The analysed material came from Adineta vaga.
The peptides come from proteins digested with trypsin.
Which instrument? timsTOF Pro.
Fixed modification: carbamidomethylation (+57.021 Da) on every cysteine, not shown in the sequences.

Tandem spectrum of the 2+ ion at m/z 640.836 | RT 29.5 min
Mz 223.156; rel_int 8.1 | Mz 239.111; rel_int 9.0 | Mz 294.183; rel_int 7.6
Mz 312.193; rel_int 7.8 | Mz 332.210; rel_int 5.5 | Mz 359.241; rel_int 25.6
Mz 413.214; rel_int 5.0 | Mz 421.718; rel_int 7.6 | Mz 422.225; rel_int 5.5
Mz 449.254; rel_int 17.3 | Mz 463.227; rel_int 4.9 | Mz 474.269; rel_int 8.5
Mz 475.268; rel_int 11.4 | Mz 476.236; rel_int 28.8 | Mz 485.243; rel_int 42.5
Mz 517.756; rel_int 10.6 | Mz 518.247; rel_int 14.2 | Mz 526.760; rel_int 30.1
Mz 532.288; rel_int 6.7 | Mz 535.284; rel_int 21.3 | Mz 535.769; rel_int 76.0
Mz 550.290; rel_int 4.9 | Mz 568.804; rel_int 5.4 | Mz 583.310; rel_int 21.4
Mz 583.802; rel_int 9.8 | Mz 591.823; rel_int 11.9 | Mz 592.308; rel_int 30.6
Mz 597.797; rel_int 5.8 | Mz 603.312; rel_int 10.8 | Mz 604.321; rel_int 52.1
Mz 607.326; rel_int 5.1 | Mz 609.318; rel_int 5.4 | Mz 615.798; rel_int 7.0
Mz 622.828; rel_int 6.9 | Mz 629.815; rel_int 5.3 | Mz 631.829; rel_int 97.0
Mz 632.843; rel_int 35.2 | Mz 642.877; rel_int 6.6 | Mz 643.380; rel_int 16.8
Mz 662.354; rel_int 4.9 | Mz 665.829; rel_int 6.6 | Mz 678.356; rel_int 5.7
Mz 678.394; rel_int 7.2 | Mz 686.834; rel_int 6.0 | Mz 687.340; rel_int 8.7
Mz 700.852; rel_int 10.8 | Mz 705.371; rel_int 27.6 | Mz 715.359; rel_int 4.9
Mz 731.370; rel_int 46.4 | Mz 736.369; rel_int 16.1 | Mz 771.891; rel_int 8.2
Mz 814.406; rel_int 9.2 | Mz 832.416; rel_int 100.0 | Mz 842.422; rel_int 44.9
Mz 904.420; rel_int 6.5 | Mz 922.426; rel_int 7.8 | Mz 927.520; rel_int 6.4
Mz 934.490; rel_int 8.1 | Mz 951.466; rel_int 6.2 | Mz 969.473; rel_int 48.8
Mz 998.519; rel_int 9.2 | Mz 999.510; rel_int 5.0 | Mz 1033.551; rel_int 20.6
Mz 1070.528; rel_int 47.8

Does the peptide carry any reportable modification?
The answer is no.

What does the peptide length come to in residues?
The peptide is 11 residues long.

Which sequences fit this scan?
1. PLTHTQEDLAR | 0.99

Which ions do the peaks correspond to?
294.183 = b3-H2O; 312.193 = b3; 359.241 = y3; 449.254 = b4; 474.269 = y4; 476.236 = y8-H2O++; 485.243 = y8++; 526.760 = y9-H2O++; 532.288 = b5-H2O; 535.769 = y9++; 583.310 = y10-H2O++; 583.802 = y10-NH3++; 592.308 = y10++; 603.312 = y5; 631.829 = precursor-H2O++; 678.356 = b6; 731.370 = y6; 814.406 = y7-H2O; 832.416 = y7; 904.420 = b8-H2O; 922.426 = b8; 951.466 = y8-H2O; 969.473 = y8; 1070.528 = y9

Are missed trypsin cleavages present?
No.

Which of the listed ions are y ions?
y3, y4, y5, y6, y7, y8, y9 and y10.

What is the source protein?
Dynein axonemal heavy chain 7 (EDS130_LOCUS5955, A0A813U8H9, Adineta ricciae), residues 4344 to 4354; it is shared, with other genes numbering 5.

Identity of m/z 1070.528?
m/z 1070.528 is y9: the last 9 residues (THTQEDLAR), charge 1+.